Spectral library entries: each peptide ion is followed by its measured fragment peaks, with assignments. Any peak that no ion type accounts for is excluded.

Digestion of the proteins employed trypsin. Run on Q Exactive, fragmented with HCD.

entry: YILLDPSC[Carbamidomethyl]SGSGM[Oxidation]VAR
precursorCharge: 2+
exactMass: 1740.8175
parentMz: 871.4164
m_z: [136.0759,175.1192,249.1600,277.1549,342.2027,390.2392,562.7462,618.3534,620.2646,780.3706,940.4001,963.4349,1027.4316,1060.4850,1124.4818,1175.5081,1239.5094,1352.5914,1465.6901]
abundance: [21,6,67,100,30,53,34,10,6,10,8,5,10,57,96,21,35,13,7]
ann: ["Y immonium","y1","a2","b2","LLD internal","b3","y11^2","b5","y12^2","y8","y9","y10-CH4SO","y10","y11-CH4SO","y11","y12-CH4SO","y12","y13","y14"]
How sure: 99%

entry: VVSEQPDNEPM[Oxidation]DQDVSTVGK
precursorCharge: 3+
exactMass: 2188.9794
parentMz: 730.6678
m_z: [101.0715,102.0556,129.1024,130.0869,147.1132,171.1494,186.1241,187.1081,189.0869,199.1445,204.1344,213.0868,217.0826,240.0993,244.0936,258.1088,286.1768,303.2033,327.1298,345.1414,359.1211,397.2091,404.2502,415.2209,444.2104,456.1728,488.1840,491.2848,525.2677,543.2800,564.7807,590.3553,596.7810,603.2111,700.2673,705.3805,815.3583,815.8522,816.4069,824.3579,833.4361,948.4641,998.4377,1095.5055,1128.5630,1192.5425]
abundance: [27,18,21,6,18,85,6,12,15,50,71,6,31,5,17,22,11,18,24,46,14,12,11,13,16,57,12,44,6,34,19,25,100,14,6,29,7,13,6,29,15,45,22,11,23,40]
ann: ["Q immonium","E immonium","y1-H2O","y1-NH3","y1","a2","y2-H2O","y2-NH3","ST internal","b2","y2","PD internal","SE internal","EQ-H2O internal","NE internal","EQ internal","b3","y3","PDN internal","SEQ internal","DNE internal","b4-H2O","y4","b4","VSEQ internal","PDNE internal","NEPM[Oxidation] internal","y5","b5-H2O","b5","y11-CH4SO^2","y6","y11^2","PM[Oxidation]DQD internal","PDNEPM[Oxidation] internal","y7","y15-H2O^2","y15-NH3^2","y8-NH3","y15^2","y8","y9","b9","b10","y11-CH4SO","y11"]
How sure: 99%

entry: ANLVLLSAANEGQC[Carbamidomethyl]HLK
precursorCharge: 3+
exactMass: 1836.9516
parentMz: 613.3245
m_z: [129.1026,130.0867,131.0821,141.0661,147.1128,158.0928,159.0773,169.0609,185.1651,186.0876,199.1808,200.1396,201.1235,213.1601,227.1761,228.1349,230.1134,254.1500,260.1974,271.1775,272.1617,296.1977,299.1719,314.2086,326.2441,327.2029,370.2453,381.2126,397.2573,398.2419,493.2316,528.7488,557.2855,564.2675,599.2734,607.7836,655.8157,656.3137,664.3268,712.3616,720.8665,721.3674,742.3683,770.3962,871.4126,968.4253,985.4545,1056.4933,1127.5336,1197.5269,1214.5623,1327.6389]
abundance: [4,5,5,13,9,8,7,20,22,100,21,6,5,27,13,4,5,18,6,7,4,4,49,4,8,4,3,5,5,7,5,10,8,6,4,19,4,6,19,5,13,13,28,6,13,4,25,25,13,7,33,7]
ann: ["y1-H2O","y1-NH3","SA-CO internal","SA-H2O internal","y1","a2","SA internal","b2-NH3","LV-CO internal","b2","LL-CO internal","NL-CO internal","LS internal","LV internal","LL internal","NL internal","SAA internal","LSA-H2O internal","y2","a3","LSA internal","LLS-H2O internal","b3","LLS internal","LVL internal","NLV internal","a4","b4-NH3","y3","b4","y8^2","y9^2","y4","y10^2","y11-NH3^2","y11^2","y12-NH3^2","y12-NH3^2 13C","y12^2","y13-NH3^2","y13^2","y13^2 13C","y6","y14^2","y7","y8-NH3","y8","y9","y10","y11-NH3","y11","y12"]
How sure: 99%

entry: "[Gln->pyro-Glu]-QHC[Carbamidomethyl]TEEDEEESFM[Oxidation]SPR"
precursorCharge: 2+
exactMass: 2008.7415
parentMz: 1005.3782
m_z: [175.1197,221.1042,249.0990,272.1724,359.2042,381.1367,409.1312,492.1694,506.2366,510.1788,611.2211,621.2089,639.2120,653.3074,740.3407,768.2635,869.3856,883.2844,934.4233,973.3755,996.3730,998.4169,1012.3470,1127.4570,1141.3743,1242.4875,1270.4249,1307.5386,1353.5317,1371.5380,1500.5853,1601.6105]
abundance: [10,14,100,31,40,26,78,11,10,30,7,15,45,11,33,36,11,28,9,33,39,13,19,11,13,34,10,14,11,37,15,26]
ann: ["y1","a2","b2","y2","y3","a3","b3","b4-H2O","y4","b4","a5","b5-H2O","b5","y5","y6","b6","y7","b7","y8-CH4SO","prec-CH4SO^2","prec-H2O^2","y8","b8","y9","b9","y10","b10","y11-CH4SO","y11-H2O","y11","y12","y13"]
How sure: 99%

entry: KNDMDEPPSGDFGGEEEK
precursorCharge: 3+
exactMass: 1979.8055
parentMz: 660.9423
m_z: [102.0555,120.0811,129.1027,130.0866,147.1129,185.0929,195.1126,217.0822,245.0766,258.1453,276.1559,282.1454,357.1401,387.1876,398.1786,415.6727,454.1924,489.2119,576.2472,586.2299,591.2630,604.2394,615.7656,624.7734,648.2833,715.2718,716.2628,733.2829,795.3532,830.3382,910.3826,967.3986,1036.4205,1054.4329,1133.4839,1151.4885,1186.4584]
abundance: [12,34,17,7,17,5,3,18,6,20,9,6,8,6,5,6,14,7,19,8,11,26,17,52,50,17,12,100,27,13,11,29,7,33,12,41,7]
ann: ["E immonium","F immonium","y1-H2O","y1-NH3","y1","PS internal","PP internal","DE-CO internal","DE internal","y2-H2O","y2","PPS internal","PSGD internal","y3-H2O","y7^2","b7^2","PPSGD internal","b4","y11^2","b5-H2O","y5","b5","y12-H2O^2","y12^2","y6","b6-H2O","b6-NH3","b6","y7","b7","y8","y9","y10-H2O","y10","y11-H2O","y11","b11"]
How sure: 99%